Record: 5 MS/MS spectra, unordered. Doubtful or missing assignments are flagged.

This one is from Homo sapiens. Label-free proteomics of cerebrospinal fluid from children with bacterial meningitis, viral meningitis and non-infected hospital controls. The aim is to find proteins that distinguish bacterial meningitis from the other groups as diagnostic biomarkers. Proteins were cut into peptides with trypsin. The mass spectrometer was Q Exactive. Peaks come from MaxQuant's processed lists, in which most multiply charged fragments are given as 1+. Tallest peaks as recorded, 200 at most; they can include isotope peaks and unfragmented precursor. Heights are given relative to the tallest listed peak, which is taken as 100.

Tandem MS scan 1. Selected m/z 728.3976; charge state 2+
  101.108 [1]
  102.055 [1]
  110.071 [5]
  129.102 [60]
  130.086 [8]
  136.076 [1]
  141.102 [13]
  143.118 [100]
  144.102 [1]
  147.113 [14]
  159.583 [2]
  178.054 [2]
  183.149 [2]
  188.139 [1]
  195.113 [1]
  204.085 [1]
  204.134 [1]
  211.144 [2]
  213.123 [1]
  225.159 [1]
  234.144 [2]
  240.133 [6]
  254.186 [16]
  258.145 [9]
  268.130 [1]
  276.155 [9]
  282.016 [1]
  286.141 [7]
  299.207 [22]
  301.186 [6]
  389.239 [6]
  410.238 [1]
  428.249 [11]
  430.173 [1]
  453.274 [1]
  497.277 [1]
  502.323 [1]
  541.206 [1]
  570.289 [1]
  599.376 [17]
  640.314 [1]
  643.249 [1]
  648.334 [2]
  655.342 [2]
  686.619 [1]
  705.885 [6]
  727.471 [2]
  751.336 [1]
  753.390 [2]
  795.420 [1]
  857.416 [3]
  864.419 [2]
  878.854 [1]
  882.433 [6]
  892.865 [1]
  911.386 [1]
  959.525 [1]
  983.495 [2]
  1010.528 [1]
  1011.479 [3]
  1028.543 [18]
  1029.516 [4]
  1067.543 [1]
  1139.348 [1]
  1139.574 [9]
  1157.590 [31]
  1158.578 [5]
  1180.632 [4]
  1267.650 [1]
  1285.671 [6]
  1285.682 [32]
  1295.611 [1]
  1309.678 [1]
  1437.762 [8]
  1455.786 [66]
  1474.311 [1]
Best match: (cam)-LKEPPVDIC(cam)LSK, 0.35
Peak labels:
147.113: y1
234.144: y2
1028.543: y9
1157.590: y10
1285.682: y11
299.207: b2
428.249: b3
1309.678: b11
655.342: b11^2
129.102: y1-H2O
130.086: y1-NH3
1010.528: y9-H2O
1139.574: y10-H2O
570.289: y10-H2O^2
410.238: b3-H2O
143.118: a1
1455.786: parent
195.113: internal-PP
240.133: internal-KE-H2O
258.145: internal-KE
101.108: immonium K
102.055: immonium E

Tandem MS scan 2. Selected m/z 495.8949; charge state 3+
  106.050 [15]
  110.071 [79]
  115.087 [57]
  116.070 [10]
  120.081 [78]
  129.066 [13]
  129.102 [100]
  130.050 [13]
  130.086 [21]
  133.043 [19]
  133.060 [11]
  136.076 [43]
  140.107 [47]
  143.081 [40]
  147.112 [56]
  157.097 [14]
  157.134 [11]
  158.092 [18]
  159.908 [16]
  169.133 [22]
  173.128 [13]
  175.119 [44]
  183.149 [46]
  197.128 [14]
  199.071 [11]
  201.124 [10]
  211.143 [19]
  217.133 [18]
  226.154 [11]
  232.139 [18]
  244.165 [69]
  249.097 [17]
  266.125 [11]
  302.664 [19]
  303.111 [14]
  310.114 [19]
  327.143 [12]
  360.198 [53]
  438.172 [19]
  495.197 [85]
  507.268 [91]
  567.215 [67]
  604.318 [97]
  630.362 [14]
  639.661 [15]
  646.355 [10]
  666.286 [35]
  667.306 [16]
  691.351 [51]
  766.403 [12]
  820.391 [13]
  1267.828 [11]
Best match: N(deam)GHQEVESPFQGR, 0.95
Modified residues: deamidation on N1; Calculated monoisotopic mass: 1484.6644 Da; Cleavages seen: 10 of 12; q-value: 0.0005; Protein match: Sodium channel regulatory subunit beta-3 (SCN3B, Q9NY72); Position in protein: 79-91
Peak labels:
175.119: y1
232.139: y2
360.198: y3
507.268: y4
604.318: y5
302.664: y5^2
691.351: y6
820.391: y7
310.114: b3
438.172: b4
567.215: b5
666.286: b6
158.092: y1-NH3
266.125: internal-HQ
110.071: immonium H
120.081: immonium F

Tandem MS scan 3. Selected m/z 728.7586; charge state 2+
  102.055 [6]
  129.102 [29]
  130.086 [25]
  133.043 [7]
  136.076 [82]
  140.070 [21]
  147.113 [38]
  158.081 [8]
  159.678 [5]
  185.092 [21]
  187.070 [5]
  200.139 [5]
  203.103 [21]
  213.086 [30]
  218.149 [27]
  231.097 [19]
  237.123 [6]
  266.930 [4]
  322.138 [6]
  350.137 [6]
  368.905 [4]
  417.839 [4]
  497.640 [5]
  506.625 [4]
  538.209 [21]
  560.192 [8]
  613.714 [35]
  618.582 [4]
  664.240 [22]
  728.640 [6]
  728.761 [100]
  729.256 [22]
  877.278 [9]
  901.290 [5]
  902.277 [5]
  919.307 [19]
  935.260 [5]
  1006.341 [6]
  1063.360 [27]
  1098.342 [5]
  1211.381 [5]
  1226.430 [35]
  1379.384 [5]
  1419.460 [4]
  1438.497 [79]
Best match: ETYGEMADC(cam)C(cam)AK with a sodium ion in place of a proton (+21.982 Da) (unlocalised), 0.90
Protein match: Albumin (ALB, P02768); Position in protein: 106-117
Peak labels:
147.113: y1
218.149: y2
538.209: y4
1006.341: y8
1063.360: y9
1226.430: y10
613.714: y10^2
664.240: y11^2
231.097: b2
919.307: b8
129.102: y1-H2O
130.086: y1-NH3
200.139: y2-H2O
213.086: b2-H2O
901.290: b8-H2O
102.055: a1
203.103: a2
728.761: parent^2
187.070: internal-AD
322.138: internal-TYG
133.043: immonium C(cam)
136.076: immonium Y
729.256: parent^2+i

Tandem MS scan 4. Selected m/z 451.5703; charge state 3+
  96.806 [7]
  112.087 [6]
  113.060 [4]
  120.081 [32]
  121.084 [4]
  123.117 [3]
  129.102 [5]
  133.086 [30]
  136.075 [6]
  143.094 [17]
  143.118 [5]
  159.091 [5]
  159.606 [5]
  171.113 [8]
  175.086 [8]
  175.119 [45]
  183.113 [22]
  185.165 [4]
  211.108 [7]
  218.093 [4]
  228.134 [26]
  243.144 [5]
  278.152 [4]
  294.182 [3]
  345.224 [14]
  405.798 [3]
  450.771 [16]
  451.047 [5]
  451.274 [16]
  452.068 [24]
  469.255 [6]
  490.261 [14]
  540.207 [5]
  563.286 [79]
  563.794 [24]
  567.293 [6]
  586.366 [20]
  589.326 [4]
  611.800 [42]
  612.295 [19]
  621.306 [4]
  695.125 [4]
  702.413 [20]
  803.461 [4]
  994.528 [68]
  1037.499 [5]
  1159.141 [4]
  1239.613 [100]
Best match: LNMGITDLQGLR with a sodium ion in place of a proton (+21.982 Da); the site is not settled, 0.90
Peak labels:
175.119: y1
345.224: y3
586.366: y5
469.255: y8^2
994.528: y9
563.286: y10^2
1239.613: y11
228.134: b2
611.800: y11-NH3^2
211.108: b2-NH3
143.118: internal-GI-CO
171.113: internal-GI
112.087: immonium R-NH3

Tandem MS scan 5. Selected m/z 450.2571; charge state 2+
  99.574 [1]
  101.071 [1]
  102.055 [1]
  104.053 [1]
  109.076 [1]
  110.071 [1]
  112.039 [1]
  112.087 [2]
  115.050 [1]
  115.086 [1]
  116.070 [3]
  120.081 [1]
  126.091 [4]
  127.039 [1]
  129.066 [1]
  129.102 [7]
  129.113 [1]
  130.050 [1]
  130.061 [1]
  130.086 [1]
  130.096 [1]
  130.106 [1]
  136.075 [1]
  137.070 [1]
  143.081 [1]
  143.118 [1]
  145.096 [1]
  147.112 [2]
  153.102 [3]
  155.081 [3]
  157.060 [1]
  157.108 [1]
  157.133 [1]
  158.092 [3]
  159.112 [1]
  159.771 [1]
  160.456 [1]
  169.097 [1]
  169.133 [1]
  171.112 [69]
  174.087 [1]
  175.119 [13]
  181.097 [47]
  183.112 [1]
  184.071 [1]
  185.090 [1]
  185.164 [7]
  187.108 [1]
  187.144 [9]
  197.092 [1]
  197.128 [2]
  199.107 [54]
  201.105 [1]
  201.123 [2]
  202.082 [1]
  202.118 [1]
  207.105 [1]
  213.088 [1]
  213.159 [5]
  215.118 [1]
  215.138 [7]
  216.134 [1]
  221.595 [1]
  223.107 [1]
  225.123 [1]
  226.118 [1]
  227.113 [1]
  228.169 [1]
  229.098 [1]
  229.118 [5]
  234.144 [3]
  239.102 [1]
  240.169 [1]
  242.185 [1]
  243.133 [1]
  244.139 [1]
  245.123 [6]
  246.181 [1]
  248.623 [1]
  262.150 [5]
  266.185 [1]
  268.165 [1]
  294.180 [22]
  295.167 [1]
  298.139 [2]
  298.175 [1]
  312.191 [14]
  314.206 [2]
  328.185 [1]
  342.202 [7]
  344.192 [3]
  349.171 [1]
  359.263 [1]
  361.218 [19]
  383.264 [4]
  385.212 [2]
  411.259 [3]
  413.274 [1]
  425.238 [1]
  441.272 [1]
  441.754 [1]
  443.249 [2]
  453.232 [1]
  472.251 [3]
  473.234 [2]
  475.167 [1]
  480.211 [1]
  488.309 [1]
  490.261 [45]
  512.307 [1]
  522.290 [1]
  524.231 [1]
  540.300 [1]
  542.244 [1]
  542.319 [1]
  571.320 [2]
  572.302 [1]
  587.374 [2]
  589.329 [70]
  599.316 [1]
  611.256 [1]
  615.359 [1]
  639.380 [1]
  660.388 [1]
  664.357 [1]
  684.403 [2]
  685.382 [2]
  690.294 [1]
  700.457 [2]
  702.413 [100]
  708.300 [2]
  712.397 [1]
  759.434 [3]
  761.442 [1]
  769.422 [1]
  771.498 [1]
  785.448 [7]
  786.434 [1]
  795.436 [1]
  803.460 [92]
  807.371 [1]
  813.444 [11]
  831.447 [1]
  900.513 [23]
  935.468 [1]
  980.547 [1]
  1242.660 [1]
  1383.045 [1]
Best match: TLP(ox)RSGPR, 0.35
Peak labels:
175.119: y1
685.382: y6
215.138: b2
328.185: b3
571.320: b5
157.108: y1-H2O
158.092: y1-NH3
197.128: b2-H2O
187.144: a2
112.087: immonium R-NH3
129.113: immonium R